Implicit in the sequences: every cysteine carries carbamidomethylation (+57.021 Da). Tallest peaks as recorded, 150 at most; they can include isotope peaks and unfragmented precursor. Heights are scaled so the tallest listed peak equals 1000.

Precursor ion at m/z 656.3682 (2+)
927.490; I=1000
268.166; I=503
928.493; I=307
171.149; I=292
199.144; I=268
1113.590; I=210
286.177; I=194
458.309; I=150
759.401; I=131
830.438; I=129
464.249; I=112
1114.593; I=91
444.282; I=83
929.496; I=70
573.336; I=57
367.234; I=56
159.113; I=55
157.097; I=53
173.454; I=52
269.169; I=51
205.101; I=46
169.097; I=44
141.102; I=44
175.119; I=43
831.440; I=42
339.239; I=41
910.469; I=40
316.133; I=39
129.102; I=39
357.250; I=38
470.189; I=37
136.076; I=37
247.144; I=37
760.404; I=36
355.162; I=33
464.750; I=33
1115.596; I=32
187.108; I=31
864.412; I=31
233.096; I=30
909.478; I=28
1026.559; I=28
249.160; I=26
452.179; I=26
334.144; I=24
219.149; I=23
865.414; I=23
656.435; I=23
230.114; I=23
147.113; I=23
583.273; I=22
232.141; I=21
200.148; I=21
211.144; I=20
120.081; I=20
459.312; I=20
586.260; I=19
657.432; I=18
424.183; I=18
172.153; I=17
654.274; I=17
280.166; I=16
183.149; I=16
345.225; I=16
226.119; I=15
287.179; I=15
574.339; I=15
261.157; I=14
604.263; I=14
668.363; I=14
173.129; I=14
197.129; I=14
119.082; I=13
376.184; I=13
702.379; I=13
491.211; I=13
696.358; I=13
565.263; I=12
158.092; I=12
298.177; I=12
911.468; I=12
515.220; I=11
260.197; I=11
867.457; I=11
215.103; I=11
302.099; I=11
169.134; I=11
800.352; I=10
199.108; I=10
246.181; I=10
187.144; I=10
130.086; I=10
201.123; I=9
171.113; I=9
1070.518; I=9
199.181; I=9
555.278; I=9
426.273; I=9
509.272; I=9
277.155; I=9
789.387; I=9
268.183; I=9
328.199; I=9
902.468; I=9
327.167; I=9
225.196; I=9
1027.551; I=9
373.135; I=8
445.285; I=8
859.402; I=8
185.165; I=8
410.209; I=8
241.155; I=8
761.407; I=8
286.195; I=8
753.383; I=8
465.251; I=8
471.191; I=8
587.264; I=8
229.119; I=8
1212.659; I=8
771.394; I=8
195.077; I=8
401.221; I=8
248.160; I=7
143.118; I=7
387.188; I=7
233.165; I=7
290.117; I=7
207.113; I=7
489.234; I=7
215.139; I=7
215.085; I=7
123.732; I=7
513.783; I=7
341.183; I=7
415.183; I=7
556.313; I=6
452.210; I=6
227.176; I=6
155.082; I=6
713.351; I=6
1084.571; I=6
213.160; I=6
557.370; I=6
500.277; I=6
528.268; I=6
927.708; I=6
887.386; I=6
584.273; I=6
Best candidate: VVSVPAGEDLLGR, probability 99%
Calculated monoisotopic mass: 1310.7194 Da
Precursor mass error: +1.9 ppm
Backbone bonds with an ion: 12 of 12
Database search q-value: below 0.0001
Species: Fusobacterium nucleatum
Measured neutral mass: 1310.722 Da
Residues the ladder does not order: none
Interpreted peaks: int. PA-28 (141.10) | int. LG-28 (143.12) | y1-17 (158.09) | int. VS-28 (159.11) | int. PA (169.10) | int. VP-28 (169.13) | int. LG (171.11) | a2 (171.15) | a2 isotope (172.15) | y1 (175.12) | int. VS (187.11) | int. VP (197.13) | b2 (199.14) | int. LL-28 (199.18) | b2 isotope (200.15) | int. DL-28 (201.12) | int. PAG (226.12) | int. LL (227.18) | int. DL (229.12) | y2 (232.14) | b3-18 (268.17) | b3-18 isotope (269.17) | b3 (286.18) | b3 isotope (287.18) | int. GED (302.10) | y3-17 (328.20) | y3 (345.23) | int. PAGE (355.16) | b4-18 (367.23) | int. AGED (373.14) | int. GEDL (415.18) | y4 (458.31) | y4 isotope (459.31) | y9(2+) (464.25) | y9(2+) isotope (464.75) | y9(2+) 2nd isotope (465.25) | int. PAGED (470.19) | int. PAGED isotope (471.19) | y10(2+) (513.78) | y5-17 (556.31) | y5 (573.34) | y5 isotope (574.34) | int. PAGEDL (583.27) | int. PAGEDL isotope (584.27) | y6 (702.38) | y7 (759.40) | y7 isotope (760.40) | y7 2nd isotope (761.41) | y8 (830.44) | y8 isotope (831.44) | y9-18 (909.48) | y9-17 (910.47) | y9-17 isotope (911.47) | y9 (927.49) | y9 isotope (928.49) | y9 2nd isotope (929.50) | y10 (1026.56) | y11 (1113.59) | y11 isotope (1114.59) | y11 2nd isotope (1115.60) | y12 (1212.66)

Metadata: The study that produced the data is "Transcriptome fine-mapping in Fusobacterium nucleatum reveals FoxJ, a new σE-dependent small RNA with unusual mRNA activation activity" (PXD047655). Origin (species): Fusobacterium nucleatum subsp. nucleatum ATCC 23726. Conditions of this sample: strain: ATCC 23726; material: cells; genome: NZ_CP028109.1. For digestion, trypsin was used. Fragment spectra were generated by HCD and measured on Orbitrap Fusion.